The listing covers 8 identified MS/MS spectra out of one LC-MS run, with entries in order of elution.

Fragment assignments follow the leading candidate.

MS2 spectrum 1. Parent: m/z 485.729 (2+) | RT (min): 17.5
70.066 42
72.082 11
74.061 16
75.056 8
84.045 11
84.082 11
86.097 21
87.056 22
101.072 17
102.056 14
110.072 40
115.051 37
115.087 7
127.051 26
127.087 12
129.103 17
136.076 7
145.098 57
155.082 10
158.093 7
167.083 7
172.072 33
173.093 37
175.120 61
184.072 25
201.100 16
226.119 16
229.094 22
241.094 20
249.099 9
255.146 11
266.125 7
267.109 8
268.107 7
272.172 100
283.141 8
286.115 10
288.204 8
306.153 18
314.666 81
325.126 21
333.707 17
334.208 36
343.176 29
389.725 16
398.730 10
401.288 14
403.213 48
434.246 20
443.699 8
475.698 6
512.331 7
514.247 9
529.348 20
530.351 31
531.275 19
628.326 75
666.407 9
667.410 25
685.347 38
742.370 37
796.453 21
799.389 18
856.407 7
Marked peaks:
y2	272.172
y5^2+	314.666
y5	628.326
y1	175.120
y3	403.213
imm(P)	70.066
y6	685.347
y7	742.370
b2	115.051
b3	172.072
y6^2+	343.176
b4	229.094
a2	87.056
b6-H2O	325.126
y4	531.275
y5-NH3^2+	306.153
y8	799.389
imm(Q)	101.072
internal-PQ	226.119
a4	201.100
internal-GP-CO	127.087
imm(Q-NH3)	84.045
y2-NH3	255.146
internal-GP	155.082
b5	286.115
y4-NH3	514.247
internal-GPQ	283.141
y1-NH3	158.093
y9	856.407
b5-H2O	268.107
Suggested sequence: GGGGGGPQMPR
Confidence in the match: 99%
Elemental formula: C38H63N15O13S
Backbone bonds with an ion: 9 of 10
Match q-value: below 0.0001
Organism: Gibberella zeae

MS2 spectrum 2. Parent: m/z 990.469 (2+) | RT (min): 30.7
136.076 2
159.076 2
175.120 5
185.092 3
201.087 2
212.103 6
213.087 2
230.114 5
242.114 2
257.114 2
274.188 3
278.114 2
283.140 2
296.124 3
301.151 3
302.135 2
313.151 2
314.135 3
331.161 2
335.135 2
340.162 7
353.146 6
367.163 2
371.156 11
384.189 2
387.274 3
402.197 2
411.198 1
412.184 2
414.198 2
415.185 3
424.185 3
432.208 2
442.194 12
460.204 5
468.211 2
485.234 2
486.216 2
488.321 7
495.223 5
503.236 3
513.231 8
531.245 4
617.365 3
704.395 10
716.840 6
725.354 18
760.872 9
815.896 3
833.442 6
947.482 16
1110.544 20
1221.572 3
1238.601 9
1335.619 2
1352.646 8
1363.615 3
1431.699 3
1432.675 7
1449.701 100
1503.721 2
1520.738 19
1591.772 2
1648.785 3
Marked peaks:
y12	1449.701
y9	1110.544
y13	1520.738
y12^2+	725.354
y8	947.482
b5-H2O	442.194
b4-H2O	371.156
y6	704.395
y10	1238.601
y13^2+	760.872
b6-H2O	513.231
y11	1352.646
y12-NH3	1432.675
internal-PNQ	340.162
y4	488.321
y7	833.442
y12-NH3^2+	716.840
internal-PN	212.103
y1	175.120
internal-TGA	230.114
b5	460.204
b6	531.245
y15	1648.785
y10-NH3	1221.572
internal-TGAA	301.151
b3-H2O	314.135
y3	387.274
y15-H2O^2+	815.896
y12-H2O	1431.699
y2	274.188
y5	617.365
a5	432.208
y14	1591.772
internal-TG	159.076
b2-H2O	213.087
internal-YN	278.114
imm(Y)	136.076
internal-APN	283.140
y13-NH3	1503.721
internal-TTGA	331.161
y11-NH3	1335.619
internal-APNQ	411.198
Suggested sequence: ETTGAAPNQYNESETLVR
Confidence in the match: 99%
Elemental formula: C82H130N24O33
Backbone bonds with an ion: 15 of 17
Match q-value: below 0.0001
Organism: Gibberella zeae

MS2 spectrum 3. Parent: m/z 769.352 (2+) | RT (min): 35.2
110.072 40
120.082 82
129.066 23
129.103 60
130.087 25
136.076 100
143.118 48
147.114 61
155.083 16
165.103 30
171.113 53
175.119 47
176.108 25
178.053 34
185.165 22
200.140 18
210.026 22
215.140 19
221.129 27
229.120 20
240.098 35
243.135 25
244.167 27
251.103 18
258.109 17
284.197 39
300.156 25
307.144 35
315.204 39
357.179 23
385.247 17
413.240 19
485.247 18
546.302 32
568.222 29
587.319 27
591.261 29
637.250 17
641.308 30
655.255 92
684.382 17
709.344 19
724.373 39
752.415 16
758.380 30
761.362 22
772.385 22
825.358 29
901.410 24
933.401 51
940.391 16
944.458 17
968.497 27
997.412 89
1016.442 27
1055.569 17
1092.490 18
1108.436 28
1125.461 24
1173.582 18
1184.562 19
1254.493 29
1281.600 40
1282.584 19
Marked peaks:
y5	655.255
y9	997.412
y1	147.114
y1-H2O	129.103
b2	171.113
a2	143.118
b3	284.197
y2	307.144
y4	568.222
y7	825.358
y5-CH4SO	591.261
y11	1254.493
y10-NH3	1108.436
internal-GIE	300.156
y1-NH3	130.087
y10	1125.461
y7-CH4SO	761.362
b4	413.240
y5-H2O	637.250
a4	385.247
y8	940.391
Suggested sequence: LGIEQGDGISNM(+15.99)C(+57.02)K
Confidence in the match: 99%
Elemental formula: C61H104N18O24S2
Backbone bonds with an ion: 10 of 13
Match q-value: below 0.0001
Organism: Gibberella zeae
Another precursor seems to contribute: FTDGFMIHSGQPAK (2+), giving y3 315.204, y6 587.319, y7 724.373, y9 968.497

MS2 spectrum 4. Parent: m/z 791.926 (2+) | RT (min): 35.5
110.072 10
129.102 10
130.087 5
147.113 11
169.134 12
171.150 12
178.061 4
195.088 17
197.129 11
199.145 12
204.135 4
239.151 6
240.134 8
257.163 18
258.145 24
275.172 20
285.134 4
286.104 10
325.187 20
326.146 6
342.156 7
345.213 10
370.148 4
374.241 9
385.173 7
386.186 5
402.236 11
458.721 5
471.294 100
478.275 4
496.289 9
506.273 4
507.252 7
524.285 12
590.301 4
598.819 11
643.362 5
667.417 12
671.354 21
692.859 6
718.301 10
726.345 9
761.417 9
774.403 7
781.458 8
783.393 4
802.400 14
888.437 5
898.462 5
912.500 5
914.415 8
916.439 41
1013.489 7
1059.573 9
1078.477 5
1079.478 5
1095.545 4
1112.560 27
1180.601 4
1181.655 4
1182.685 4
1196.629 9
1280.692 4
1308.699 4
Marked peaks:
y4	471.294
b8	916.439
b10	1112.560
y2-NH3	258.145
b6	671.354
y2	275.172
internal-PVQ	325.187
y2-H2O	257.163
b7	802.400
y6	667.417
a2	171.150
b5	524.285
b2	199.145
internal-PV-CO	169.134
y1	147.113
internal-PV	197.129
y10^2+	598.819
imm(H)	110.072
y1-H2O	129.102
y9	1059.573
y3	374.241
a5	496.289
y10	1196.629
y7	781.458
b9^2+	507.252
b9	1013.489
a7	774.403
y12^2+	692.859
internal-STH	326.146
a8	888.437
b8^2+	458.721
y1-NH3	130.087
y8	912.500
internal-THF	386.186
a6	643.362
b5-H2O	506.273
internal-HF	285.134
y10-NH3^2+	590.301
Suggested sequence: VVSTHFMNPVPVQK
Confidence in the match: 99%
Elemental formula: C72H115N19O19S
Backbone bonds with an ion: 11 of 13
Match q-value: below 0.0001
Organism: Gibberella zeae

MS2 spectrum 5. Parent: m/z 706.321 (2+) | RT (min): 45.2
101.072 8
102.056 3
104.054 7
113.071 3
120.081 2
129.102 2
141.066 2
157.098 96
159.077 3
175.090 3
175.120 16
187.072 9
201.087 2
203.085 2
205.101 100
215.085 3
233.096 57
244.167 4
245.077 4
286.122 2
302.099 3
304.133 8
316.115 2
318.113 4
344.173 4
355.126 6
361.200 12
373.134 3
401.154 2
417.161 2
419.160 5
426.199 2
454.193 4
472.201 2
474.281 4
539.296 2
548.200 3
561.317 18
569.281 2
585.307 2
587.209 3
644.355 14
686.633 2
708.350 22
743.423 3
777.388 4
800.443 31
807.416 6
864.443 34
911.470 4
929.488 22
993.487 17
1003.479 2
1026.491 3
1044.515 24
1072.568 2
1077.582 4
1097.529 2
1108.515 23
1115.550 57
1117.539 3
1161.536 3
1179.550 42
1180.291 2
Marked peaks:
a2	205.101
internal-GV	157.098
b2	233.096
y10-CH4SO	1115.550
y10	1179.550
y7	864.443
y7-CH4SO	800.443
y9-CH4SO	1044.515
y9	1108.515
y8-CH4SO	929.488
y5	708.350
y4	561.317
y8	993.487
y1	175.120
y5-CH4SO	644.355
y2	361.200
internal-AD	187.072
b3	304.133
imm(M)	104.054
y6	807.416
b4	419.160
y3	474.281
internal-MAD	318.113
internal-DE	245.077
y2-NH3	344.173
y6-CH4SO	743.423
imm(E)	102.056
internal-DEG	302.099
internal-MA-CO	175.090
b2-H2O	215.085
b6-H2O	587.209
internal-ADEG	373.134
y10-H2O	1161.536
internal-AD-CO	159.077
b5	548.200
b3-H2O	286.122
b4-H2O	401.154
internal-ADE	316.115
internal-MA	203.085
internal-GV-CO	129.102
Suggested sequence: TMADEGVM(+15.99)SLWR
Confidence in the match: 99%
Elemental formula: C59H94N16O20S2
Backbone bonds with an ion: 10 of 11
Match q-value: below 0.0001
Organism: Gibberella zeae

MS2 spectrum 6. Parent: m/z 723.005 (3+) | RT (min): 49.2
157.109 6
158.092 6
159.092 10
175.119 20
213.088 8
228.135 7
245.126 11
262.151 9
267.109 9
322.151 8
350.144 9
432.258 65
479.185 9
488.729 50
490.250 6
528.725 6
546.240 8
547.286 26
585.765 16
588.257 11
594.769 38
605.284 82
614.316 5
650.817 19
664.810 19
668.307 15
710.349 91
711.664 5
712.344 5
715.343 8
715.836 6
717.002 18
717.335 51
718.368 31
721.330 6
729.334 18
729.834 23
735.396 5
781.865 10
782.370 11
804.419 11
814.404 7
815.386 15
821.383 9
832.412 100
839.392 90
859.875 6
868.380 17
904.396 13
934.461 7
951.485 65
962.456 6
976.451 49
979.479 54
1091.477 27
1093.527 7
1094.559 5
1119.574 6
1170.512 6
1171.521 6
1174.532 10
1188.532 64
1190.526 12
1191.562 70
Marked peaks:
b6	832.412
y6	710.349
y7	839.392
b4	605.284
b9	1191.562
y4	432.258
a7	951.485
y10	1188.532
b7	979.479
precursor-NH3^3+	717.335
y8^2+	488.729
y8	976.451
y10^2+	594.769
b5	718.368
y9	1091.477
y5	547.286
b11^2+ isotope	729.834
y1	175.119
b10^2+	664.810
b11^2+	729.334
precursor-H2O^3+	717.002
b13^2+	868.380
y10-H2O^2+	585.765
y11^2+	668.307
b6-NH3	815.386
y2-NH3	245.126
y13^2+ isotope	782.370
b4-NH3	588.257
a6	804.419
imm(W)	159.092
y13^2+	781.865
b9-NH3	1174.532
internal-HE	267.109
y7-H2O	821.383
y2	262.151
y9^2+	546.240
internal-PD	213.088
internal-LN	228.135
b6-H2O	814.404
y1-H2O	157.109
y10-H2O isotope	1171.521
b7-NH3	962.456
b13-NH3^2+	859.875
y1-NH3	158.092
y10-H2O	1170.512
Suggested sequence: RFWDLNFPDHEYDAVSR
Confidence in the match: 99%
Elemental formula: C99H135N27O29
Backbone bonds with an ion: 12 of 16
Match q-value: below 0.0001
Organism: Gibberella zeae

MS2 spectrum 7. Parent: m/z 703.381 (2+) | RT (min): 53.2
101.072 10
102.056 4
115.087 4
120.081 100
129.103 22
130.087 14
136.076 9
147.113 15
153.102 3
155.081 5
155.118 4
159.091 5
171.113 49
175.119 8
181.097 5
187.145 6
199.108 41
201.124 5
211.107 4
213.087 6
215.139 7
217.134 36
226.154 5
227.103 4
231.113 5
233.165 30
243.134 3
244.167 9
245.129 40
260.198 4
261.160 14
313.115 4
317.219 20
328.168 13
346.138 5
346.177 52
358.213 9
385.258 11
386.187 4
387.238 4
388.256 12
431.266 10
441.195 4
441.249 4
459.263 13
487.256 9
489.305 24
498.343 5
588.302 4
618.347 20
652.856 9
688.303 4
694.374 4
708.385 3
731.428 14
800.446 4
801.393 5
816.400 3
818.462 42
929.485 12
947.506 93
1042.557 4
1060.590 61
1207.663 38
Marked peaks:
imm(F)	120.081
y9	947.506
y10	1060.590
b3	346.177
a2	171.113
y8	818.462
b2	199.108
internal-PF	245.129
y11	1207.663
internal-PF-CO	217.134
internal-FI-CO	233.165
y5	489.305
y1-H2O	129.103
y6	618.347
y3	317.219
y1	147.113
y1-NH3	130.087
internal-FI	261.160
y7	731.428
b4	459.263
b3-H2O	328.168
y4	388.256
a4	431.266
internal-PFI	358.213
internal-PFIE	487.256
y12^2+	652.856
internal-IE-CO	215.139
internal-SL	201.124
b2-H2O	181.097
y8-H2O	800.446
b5	588.302
y2	260.198
precursor-H2O^2+	694.374
imm(E)	102.056
b4-H2O	441.249
internal-IE	243.134
Suggested sequence: TPFIESLETAGLK
Confidence in the match: 99%
Elemental formula: C64H104N14O21
Backbone bonds with an ion: 12 of 12
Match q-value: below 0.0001
Organism: Gibberella zeae

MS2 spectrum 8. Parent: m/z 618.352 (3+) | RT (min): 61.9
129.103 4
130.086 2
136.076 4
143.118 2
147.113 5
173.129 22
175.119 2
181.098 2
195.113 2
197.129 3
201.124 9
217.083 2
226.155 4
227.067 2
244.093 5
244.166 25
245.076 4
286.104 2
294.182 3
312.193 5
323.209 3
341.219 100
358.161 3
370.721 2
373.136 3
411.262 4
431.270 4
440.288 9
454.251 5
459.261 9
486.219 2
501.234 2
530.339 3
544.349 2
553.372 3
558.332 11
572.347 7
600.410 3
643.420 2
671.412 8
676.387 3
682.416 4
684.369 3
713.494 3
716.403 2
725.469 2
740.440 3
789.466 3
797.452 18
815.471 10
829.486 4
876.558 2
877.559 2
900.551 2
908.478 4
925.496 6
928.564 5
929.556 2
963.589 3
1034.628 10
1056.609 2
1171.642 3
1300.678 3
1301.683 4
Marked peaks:
y3	341.219
y2	244.166
internal-IS-CO	173.129
y7	797.452
b5	558.332
b8	815.471
y4	440.288
internal-PTLF	459.261
internal-IS	201.124
b6	671.412
internal-PTLFI	572.347
y8	925.496
y8-H2O^2+	454.251
b9	928.564
internal-PTL	312.193
internal-QD	244.093
y1	147.113
y2-H2O	226.155
y1-H2O	129.103
internal-DE	245.076
y8-NH3	908.478
b4	411.262
b12 isotope	1301.683
y6	682.416
b12	1300.678
b2	197.129
b7-H2O	740.440
a5	530.339
y3-H2O	323.209
b11	1171.642
internal-DEI	358.161
internal-VPP	294.182
y5	553.372
internal-QDE	373.136
y1-NH3	130.086
internal-LQDE	486.219
internal-DE-H2O	227.067
a6	643.420
internal-PP	195.113
b10	1056.609
internal-DE-CO	217.083
Suggested sequence: VPTLFISGLQDEIVPPK
Confidence in the match: 99%
Elemental formula: C87H141N19O25
Backbone bonds with an ion: 13 of 16
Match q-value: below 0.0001
Organism: Gibberella zeae

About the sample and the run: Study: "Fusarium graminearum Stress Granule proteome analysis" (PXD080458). The specimen is from Fusarium graminearum. Recorded for this sample: extract: stress granule-enriched fraction. Digestion enzyme: trypsin. Measured on Q Exactive.